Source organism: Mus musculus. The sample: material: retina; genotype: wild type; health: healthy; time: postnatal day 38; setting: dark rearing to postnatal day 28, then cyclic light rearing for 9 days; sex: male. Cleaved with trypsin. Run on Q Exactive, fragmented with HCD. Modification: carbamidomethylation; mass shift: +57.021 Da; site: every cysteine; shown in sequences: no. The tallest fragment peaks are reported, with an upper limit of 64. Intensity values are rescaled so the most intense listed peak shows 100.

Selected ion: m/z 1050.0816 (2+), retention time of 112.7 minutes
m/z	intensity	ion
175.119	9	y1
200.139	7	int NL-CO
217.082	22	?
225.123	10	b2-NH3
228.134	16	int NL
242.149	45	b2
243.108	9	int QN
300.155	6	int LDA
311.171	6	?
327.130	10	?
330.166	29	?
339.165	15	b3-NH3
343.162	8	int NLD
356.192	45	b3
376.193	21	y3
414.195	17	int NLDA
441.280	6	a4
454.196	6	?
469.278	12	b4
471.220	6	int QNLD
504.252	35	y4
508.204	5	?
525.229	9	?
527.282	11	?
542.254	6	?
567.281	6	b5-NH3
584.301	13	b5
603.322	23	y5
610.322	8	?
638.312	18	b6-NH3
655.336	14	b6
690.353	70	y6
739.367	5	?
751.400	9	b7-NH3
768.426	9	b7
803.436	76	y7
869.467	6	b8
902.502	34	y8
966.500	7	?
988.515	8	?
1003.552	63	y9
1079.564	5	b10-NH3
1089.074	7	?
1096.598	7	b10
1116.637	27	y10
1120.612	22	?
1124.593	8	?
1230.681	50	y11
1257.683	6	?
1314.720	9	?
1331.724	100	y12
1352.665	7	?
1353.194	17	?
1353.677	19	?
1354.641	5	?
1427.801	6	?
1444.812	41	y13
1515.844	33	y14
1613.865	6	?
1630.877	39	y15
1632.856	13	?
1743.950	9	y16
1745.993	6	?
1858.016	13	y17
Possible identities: {"LQNLDALTNLTVLSVQSNR": 0.99}
Formula: C89H155N27O31
Bonds covered: 16 of 18
From protein: Protein phosphatase 1 regulatory subunit 7 (Ppp1r7, Q3UM45)
Organism: Mus musculus
Precursor neutral mass: 2098.149 Da